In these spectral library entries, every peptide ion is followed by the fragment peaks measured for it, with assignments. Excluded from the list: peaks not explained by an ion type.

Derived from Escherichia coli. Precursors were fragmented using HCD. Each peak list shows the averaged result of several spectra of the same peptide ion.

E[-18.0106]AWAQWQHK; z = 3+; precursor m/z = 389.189
84.045: 166 [a1]; 84.082: 268 [imm. K-NH3]
101.072: 69 [imm. Q]; 110.072: 512 [imm. H]
129.103: 212 [y1-H2O]; 130.087: 164 [y1-NH3]
147.113: 229 [y1]; 155.082: 380 [a2]
159.092: 1000 [imm. W]; 183.077: 195 [b2]
200.103: 112 [int. AQ]; 266.162: 77 [y2-H2O]
284.172: 166 [y2]; 355.175: 89 [y5-NH3 2+]
369.156: 58 [b3]; 399.207: 102 [y6 2+]
598.311: 170 [y4]; 797.407: 59 [y6]
Confidence: high, 99%

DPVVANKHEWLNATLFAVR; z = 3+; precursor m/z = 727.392
110.072: 263 [imm. H]; 120.081: 720 [imm. F]
159.092: 209 [imm. W]; 169.134: 289 [int. PV-CO]
175.120: 370 [y1]; 185.092: 418 [a2]
197.129: 296 [int. PV]; 213.087: 544 [b2]
296.198: 180 [int. PVV]; 312.156: 1000 [b3]
367.234: 220 [int. PVVA]; 411.225: 281 [b4]
492.293: 280 [y4]; 495.754: 181 [b9 2+]
605.380: 248 [y5]; 689.048: 267 [y18 3+]
706.427: 439 [y6]; 777.464: 396 [y7]
885.475: 788 [y15 2+]; 891.505: 881 [y8]
926.499: 197 [y16-NH3 2+]; 935.011: 778 [y16 2+]
984.545: 281 [y17 2+]; 1004.587: 413 [y9]
1190.669: 319 [y10]; 1319.703: 189 [y11]
Confidence: high, 99%

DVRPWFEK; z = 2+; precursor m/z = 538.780
84.045: 190 [imm. E-H2O]; 84.081: 779 [imm. K-NH3]
102.055: 461 [imm. E]; 120.081: 672 [imm. F]
129.102: 886 [y1-H2O]; 130.086: 773 [y1-NH3]
147.113: 1000 [y1]; 187.108: 371 [a2]
258.145: 435 [y2-H2O]; 276.155: 195 [y2]
284.139: 103 [int. PW]; 371.204: 317 [b3]
423.223: 132 [y3]; 481.266: 474 [y7 2+]
626.341: 122 [a5]; 654.336: 366 [b5]
706.356: 144 [y5]; 773.409: 323 [a6]
801.404: 412 [b6]; 845.432: 69 [y6-NH3]
902.451: 221 [a7]; 930.446: 321 [b7]
Confidence: high, 99%